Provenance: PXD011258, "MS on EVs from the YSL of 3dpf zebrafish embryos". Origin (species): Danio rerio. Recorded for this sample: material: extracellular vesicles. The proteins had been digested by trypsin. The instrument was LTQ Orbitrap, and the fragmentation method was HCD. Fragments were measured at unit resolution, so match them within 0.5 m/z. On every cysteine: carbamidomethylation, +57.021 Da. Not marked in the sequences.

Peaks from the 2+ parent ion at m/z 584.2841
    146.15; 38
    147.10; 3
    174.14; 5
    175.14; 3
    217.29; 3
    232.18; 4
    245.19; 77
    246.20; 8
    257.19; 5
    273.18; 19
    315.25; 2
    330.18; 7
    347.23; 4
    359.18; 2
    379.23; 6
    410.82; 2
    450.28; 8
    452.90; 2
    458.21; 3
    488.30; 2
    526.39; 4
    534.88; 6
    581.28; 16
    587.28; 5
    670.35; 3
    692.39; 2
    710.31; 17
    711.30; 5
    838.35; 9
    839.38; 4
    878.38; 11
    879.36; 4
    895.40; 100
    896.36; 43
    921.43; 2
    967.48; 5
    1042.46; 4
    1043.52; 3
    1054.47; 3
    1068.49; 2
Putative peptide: [Delta:H(2)C(2)]-VFGQEMAFGR [80%] or none of these [20%]
Precursor neutral mass: 1166.554 Da
Peak labels: 175.14 = y1; 232.18 = y2; 379.23 = y3; 450.28 = y4; 581.28 = y5; 710.31 = y6; 838.35 = y7; 895.40 = y8; 1042.46 = y9; 273.18 = b2; 330.18 = b3; 458.21 = b4; 587.28 = b5; 692.39 = y6-H2O; 878.38 = y8-NH3; 245.19 = a2; 711.30 = y6 13C; 839.38 = y7 13C; 879.36 = y8-NH3 13C; 896.36 = y8 13C; 1043.52 = y9 13C